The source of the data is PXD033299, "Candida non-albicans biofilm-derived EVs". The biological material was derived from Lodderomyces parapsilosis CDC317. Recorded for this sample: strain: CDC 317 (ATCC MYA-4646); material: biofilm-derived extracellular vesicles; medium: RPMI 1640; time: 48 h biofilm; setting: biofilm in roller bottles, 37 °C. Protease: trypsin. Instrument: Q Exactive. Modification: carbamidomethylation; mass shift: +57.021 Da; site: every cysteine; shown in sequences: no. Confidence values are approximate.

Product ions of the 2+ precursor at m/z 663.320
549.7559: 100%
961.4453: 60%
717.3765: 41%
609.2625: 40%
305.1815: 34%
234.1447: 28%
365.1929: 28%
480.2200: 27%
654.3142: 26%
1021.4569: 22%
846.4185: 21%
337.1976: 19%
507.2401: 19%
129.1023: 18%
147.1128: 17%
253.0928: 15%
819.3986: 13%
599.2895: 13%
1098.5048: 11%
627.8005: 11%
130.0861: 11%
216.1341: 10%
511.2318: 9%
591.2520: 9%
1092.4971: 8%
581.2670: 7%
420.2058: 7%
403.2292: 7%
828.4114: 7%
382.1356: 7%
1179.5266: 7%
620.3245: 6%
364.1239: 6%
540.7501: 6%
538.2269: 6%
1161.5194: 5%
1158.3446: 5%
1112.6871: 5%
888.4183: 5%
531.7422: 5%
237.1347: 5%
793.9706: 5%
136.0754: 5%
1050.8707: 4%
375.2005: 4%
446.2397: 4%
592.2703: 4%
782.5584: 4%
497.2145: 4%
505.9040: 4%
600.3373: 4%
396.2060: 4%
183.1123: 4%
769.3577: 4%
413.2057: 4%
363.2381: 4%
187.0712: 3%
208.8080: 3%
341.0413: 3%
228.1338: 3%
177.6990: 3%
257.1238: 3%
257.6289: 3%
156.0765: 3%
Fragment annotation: y1-18 (129.1023), y1-17 (130.0861), y1 (147.1128), internal-DA (187.0712), y2-18 (216.1341), b3 (228.1338), y2 (234.1447), internal-VH (237.1347), internal-HD (253.0928), y3 (305.1815), a4 (337.1976), internal-HDE-18 (364.1239), b4 (365.1929), internal-HDE (382.1356), internal-PISD (413.2057), y4 (420.2058), b5 (480.2200), y5 (507.2401), b10(2+) (511.2318), y10-18(2+) (540.7501), y10(2+) (549.7559), b12-18(2+) (581.2670), b6-18 (591.2520), y11(2+) (599.2895), b6 (609.2625), y6 (620.3245), y12(2+) (627.8005), parent-18(2+) (654.3142), y7 (717.3765), b8 (819.3986), y8-18 (828.4114), y8 (846.4185), b9-18 (888.4183), y9 (961.4453), b10 (1021.4569), b11 (1092.4971), y10 (1098.5048), b12-18 (1161.5194), b12 (1179.5266)
Interpretation: AGVHDEPISDASK
Match confidence: 99%
Formula: C55H88N16O22; Calculated monoisotopic mass: 1324.6259 Da; Intensity explained: 87%; Protein match: Uncharacterized protein (CPAR2_301150, G8B927); Position in protein: 270-282; Taxon: Candida parapsilosis; Peptide ends: one end was not made by the enzyme; Residues whose order the peaks leave open: none